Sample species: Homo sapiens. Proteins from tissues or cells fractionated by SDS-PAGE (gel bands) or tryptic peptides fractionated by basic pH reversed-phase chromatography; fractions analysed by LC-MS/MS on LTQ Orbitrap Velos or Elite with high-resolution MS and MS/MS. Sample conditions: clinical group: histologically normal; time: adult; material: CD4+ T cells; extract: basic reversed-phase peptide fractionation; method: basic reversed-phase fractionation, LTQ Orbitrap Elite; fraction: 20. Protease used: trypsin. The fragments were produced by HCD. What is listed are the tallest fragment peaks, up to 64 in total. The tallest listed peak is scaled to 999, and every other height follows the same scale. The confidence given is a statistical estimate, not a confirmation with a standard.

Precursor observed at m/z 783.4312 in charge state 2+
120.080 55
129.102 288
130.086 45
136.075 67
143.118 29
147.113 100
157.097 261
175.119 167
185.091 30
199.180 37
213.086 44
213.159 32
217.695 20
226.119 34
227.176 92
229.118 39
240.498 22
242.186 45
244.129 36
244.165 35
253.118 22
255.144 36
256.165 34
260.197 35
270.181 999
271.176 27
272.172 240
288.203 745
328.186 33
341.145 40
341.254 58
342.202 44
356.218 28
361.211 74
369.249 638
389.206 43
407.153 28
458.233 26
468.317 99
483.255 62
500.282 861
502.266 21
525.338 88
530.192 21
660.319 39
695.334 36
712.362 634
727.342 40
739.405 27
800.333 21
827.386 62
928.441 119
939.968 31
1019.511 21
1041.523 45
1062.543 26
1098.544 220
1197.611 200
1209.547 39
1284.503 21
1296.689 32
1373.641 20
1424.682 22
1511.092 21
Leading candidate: (+43.01)-LLVVGITDPDPDIR
Estimated probability: 99%
PTMs: carbamylation on the N-terminus
Monoisotopic mass: 1564.8461 Da
Precursor mass error: +1.1 ppm
Share of listed intensity explained: 79%
Bond coverage: 11 of 13
Protein match: Serine/threonine-protein kinase mTOR (MTOR, P42345)
Residues: 659-672
Organism: Homo sapiens
Neutral mass: 1564.848 Da
Fragment assignments: a1 (129.10); b1 (157.10); y1 (175.12); internal DP-CO (185.09); internal DP (213.09); internal LV (213.16); internal DI (229.12); a2 (242.19); internal VVG (256.17); b2 (270.18); y2-NH3 (271.18); y2 (288.20); a3 (341.25); b3 (369.25); b4 (468.32); y4-NH3 (483.26); y4 (500.28); b5 (525.34); y6-NH3 (695.33); y6 (712.36); y7 (827.39); y8 (928.44); y9 (1041.52); y10 (1098.54); y11 (1197.61); y12 (1296.69)